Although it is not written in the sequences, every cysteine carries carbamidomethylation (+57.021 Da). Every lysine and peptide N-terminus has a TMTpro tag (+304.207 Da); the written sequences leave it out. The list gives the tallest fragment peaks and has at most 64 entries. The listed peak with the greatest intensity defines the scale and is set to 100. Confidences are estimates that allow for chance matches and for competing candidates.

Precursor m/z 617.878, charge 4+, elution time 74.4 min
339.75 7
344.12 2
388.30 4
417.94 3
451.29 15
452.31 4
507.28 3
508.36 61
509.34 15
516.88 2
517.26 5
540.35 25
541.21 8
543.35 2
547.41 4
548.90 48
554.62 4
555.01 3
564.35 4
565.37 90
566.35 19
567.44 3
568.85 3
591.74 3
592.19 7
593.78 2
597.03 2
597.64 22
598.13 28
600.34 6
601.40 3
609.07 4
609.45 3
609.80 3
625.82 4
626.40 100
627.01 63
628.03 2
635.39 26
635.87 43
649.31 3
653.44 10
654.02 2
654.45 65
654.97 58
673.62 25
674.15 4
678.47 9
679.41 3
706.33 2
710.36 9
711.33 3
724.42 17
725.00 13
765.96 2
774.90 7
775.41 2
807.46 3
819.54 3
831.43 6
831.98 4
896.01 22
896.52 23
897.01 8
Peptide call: ASENIKPVTLELGGK
Estimated confidence: 0.99
Modifications: only the fixed ones
Share of listed intensity explained: 38%
Precursor neutral mass: 2467.483 Da
Termini: one end was not made by the enzyme
What each peak is: 451.29 = y1 | 452.31 = y1 isotope | 508.36 = y2 | 509.34 = y2 isotope | 564.35 = a3 | 565.37 = y3 | 566.35 = y3 isotope | 626.40 = b6^2+ or y12^3+ | 678.47 = y4 | 679.41 = y4 isotope | 706.33 = b4 | 724.42 = b8^2+ | 807.46 = y5 | 819.54 = b5 | 896.52 = b11^2+

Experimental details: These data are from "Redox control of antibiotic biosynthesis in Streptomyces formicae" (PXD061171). organism=Streptomyces formicae. Sample details: material: whole-cell biomass; medium: SFM agar; time: 5 days growth. For digestion, trypsin was used. The instrument was Orbitrap Eclipse, and the fragmentation method was CID. Expect fragment mass errors of up to 0.5 m/z.